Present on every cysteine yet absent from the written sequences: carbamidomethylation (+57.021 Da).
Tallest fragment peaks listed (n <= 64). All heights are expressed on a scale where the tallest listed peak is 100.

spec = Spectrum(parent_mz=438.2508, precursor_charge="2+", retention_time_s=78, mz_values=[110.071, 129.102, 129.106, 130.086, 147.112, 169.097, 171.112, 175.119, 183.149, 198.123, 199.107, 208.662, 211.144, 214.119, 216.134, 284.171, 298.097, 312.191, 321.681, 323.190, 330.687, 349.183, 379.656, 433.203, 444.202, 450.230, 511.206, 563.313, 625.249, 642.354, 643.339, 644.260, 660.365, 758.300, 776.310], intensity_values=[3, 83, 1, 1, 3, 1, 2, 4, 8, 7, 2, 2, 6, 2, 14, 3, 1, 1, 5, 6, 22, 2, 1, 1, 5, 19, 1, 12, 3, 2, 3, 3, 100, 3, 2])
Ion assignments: 660.37 (y6) | 330.69 (y6^2+) | 450.23 (y4) | 216.13 (b2) | 563.31 (y5) | 183.15 (internal PL-CO) | 198.12 (b2-H2O) | 211.14 (internal PL) | 321.68 (y6-H2O^2+) | 175.12 (y1) | 643.34 (y6-NH3) | 349.18 (y3) | 642.35 (y6-H2O) | 199.11 (b2-NH3) | 312.19 (internal PLT) | 433.20 (y4-NH3)
Interpretation: SKPLTSSR [high, 99%]
Modified residues: none | Elemental formula: C36H66N12O13 | Mass error: -0.2 ppm | Bonds covered: 5 of 7 | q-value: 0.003 | Protein match: Ubiquitin carboxyl-terminal hydrolase 28 (USP28, Q96RU2) | Protein's organism: Homo sapiens | Measured neutral mass: 874.487 Da

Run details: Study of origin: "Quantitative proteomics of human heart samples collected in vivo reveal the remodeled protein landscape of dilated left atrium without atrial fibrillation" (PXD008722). Sample organism: Homo sapiens. Conditions of this sample: material: right atrium biopsy; clinical group: mitral valve regurgitation; fraction: 8. The sample was digested using trypsin. Precursors were fragmented using HCD; instrument: Q Exactive.